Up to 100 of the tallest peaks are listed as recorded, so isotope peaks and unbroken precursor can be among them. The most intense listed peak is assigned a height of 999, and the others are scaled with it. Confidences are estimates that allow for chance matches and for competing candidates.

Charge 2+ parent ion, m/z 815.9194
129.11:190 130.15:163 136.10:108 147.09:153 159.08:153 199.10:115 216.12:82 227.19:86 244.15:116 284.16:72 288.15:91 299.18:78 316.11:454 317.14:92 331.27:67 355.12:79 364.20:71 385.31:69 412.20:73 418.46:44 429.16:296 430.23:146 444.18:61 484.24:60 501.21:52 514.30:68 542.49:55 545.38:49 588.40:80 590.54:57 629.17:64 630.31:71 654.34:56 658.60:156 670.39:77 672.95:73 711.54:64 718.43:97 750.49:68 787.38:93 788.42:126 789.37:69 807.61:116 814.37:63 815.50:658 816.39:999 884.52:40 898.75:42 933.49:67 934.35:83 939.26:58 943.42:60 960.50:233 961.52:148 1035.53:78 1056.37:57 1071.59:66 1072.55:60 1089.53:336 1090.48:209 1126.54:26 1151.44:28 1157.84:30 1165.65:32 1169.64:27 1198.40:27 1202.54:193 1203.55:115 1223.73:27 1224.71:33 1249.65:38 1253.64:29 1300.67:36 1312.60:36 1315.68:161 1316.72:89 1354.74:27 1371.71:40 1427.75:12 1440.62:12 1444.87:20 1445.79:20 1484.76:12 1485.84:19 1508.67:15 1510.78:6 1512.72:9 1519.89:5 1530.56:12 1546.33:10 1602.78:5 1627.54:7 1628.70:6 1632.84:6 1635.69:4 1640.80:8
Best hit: WELIEGDAEKEALK
Probability: 99%
Formula: C73H115N17O25
What each peak is: 147.09 (y1), 331.27 (y3), 588.40 (y5), 788.42 (y7), 960.50 (y9), 1089.53 (y10), 545.38 (y10²⁺), 1202.54 (y11), 1315.68 (y12), 658.60 (y12²⁺), 1444.87 (y13), 316.11 (b2), 429.16 (b3), 1300.67 (b11), 1371.71 (b12), 1484.76 (b13), 129.11 (y1-H2O), 943.42 (y9-NH3), 1071.59 (y10-H2O), 1427.75 (y13-NH3), 412.20 (b3-NH3), 1354.74 (b12-NH3), 288.15 (a2), 514.30 (a4), 789.37 (y7 isotope), 961.52 (y9 isotope), 1090.48 (y10 isotope), 1203.55 (y11 isotope), 1316.72 (y12 isotope), 1445.79 (y13 isotope)

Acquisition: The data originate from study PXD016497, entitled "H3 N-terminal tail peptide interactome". Species sampled: Xenopus laevis. Sample details: material: egg extract; extract: biotinylated H3.3 N-terminal tail peptide pull-down, streptavidin beads. The digestion used trypsin. The mass spectrometer used was Orbitrap Fusion, with HCD as the fragmentation method. Fragments were measured at unit resolution, so match them within 0.5 m/z.